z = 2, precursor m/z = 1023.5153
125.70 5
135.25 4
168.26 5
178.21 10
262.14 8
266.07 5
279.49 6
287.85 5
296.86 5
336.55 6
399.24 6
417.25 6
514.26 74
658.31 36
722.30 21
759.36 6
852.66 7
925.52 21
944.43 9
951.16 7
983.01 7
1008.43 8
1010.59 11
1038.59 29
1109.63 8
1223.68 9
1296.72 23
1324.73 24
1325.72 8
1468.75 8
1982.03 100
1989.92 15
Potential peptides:
- RIEN[Deamidated]ANILIANTPM[Oxidation]DTDK - possible
- RLEN[Deamidated]ANILIANTPM[Oxidation]DTDK - possible
Neutral mass: 2045.016 Da
Fragment matches, assuming the first:
262.14 → y2
399.24 → b3
514.26 → b4
658.31 → y6-CH4SO
722.30 → y6
925.52 → b8
944.43 → y9-CH4SO
1008.43 → y9
1038.59 → b9
1109.63 → b10
1223.68 → b11
1324.73 → b12

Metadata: The study covers Spodoptera frugiperda and Trichoplusia ni. Sample details: strain: High Five; material: cells; extract: tryptic peptides, high pH reversed-phase prefractionated; method: MaxQuant Andromeda peak list, HCD FTMS. The proteins underwent trypsin digestion. Peaks come from MaxQuant's processed lists, in which most multiply charged fragments are given as 1+.